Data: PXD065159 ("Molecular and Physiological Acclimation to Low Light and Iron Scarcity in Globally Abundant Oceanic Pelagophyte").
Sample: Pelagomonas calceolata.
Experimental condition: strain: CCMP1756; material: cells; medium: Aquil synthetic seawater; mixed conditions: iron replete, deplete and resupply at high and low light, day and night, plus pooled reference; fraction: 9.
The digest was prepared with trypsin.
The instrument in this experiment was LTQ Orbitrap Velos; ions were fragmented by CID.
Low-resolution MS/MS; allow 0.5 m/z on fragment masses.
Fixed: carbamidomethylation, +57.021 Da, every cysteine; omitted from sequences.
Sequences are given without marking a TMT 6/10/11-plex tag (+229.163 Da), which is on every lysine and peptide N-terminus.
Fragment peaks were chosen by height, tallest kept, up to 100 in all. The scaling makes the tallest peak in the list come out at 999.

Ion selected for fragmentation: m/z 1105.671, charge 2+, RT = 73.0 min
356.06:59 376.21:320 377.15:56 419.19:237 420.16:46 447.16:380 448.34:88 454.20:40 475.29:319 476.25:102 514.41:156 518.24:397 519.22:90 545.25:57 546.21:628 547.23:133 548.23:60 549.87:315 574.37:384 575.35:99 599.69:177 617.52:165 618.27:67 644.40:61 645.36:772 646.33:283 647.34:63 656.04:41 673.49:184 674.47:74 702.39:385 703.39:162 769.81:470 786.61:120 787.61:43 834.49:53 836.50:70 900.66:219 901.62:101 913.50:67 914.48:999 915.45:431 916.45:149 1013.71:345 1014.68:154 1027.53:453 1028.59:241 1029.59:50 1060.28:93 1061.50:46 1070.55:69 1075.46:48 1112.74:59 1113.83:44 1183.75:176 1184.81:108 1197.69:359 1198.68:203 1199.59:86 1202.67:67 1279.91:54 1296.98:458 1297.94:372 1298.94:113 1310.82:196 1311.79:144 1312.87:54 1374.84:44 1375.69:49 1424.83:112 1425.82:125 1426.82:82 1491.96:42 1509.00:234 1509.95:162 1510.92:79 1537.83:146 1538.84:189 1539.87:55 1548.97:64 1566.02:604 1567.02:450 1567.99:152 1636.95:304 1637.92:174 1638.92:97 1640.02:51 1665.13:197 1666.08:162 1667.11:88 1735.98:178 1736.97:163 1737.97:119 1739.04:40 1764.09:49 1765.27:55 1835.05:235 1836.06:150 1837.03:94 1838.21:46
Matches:
1. GCVVGPDLAVLNLVVVK: 99%
Elemental formula: C95[13C]8H178N22[15N]2O26S
Theoretical neutral mass: 2209.3274 Da
Intensity explained: 78%
Marked peaks:
376.21: y1 +K
475.29: y2 +V
574.37: y3 +V
673.49: y4 +V
786.61: y5 +L
900.66: y6 +N
1013.71: y7 +L
1112.74: y8 +V
1183.75: y9 +A
1296.98: y10 +L
1509.00: y12 +PD
1566.02: y13 +G
1665.13: y14 +V
1764.09: y15 +V
447.16: b2 +GC
546.21: b3 +V
645.36: b4 +V
702.39: b5 +G
914.48: b7 +PD
1027.53: b8 +L
1197.69: b10 +AV
1310.82: b11 +L
1424.83: b12 +N
1537.83: b13 +L
1636.95: b14 +V
1735.98: b15 +V
1835.05: b16 +V
1279.91: y10-NH3
1491.96: y12-NH3
1548.97: y13-NH3
419.19: a2
518.24: a3
1070.55: a9
377.15: y1 iso1
448.34: b2 iso1
476.25: y2 iso1
547.23: b3 iso1
575.35: y3 iso1
646.33: b4 iso1
703.39: b5 iso1
787.61: y5 iso1
901.62: y6 iso1
915.45: b7 iso1
1014.68: y7 iso1
1028.59: b8 iso1
1113.83: y8 iso1
1184.81: y9 iso1
1198.68: b10 iso1
1297.94: y10 iso1
1311.79: b11 iso1
1425.82: b12 iso1
1509.95: y12 iso1
1567.02: y13 iso1
1637.92: b14 iso1
1666.08: y14 iso1
1736.97: b15 iso1
1765.27: y15 iso1
1836.06: b16 iso1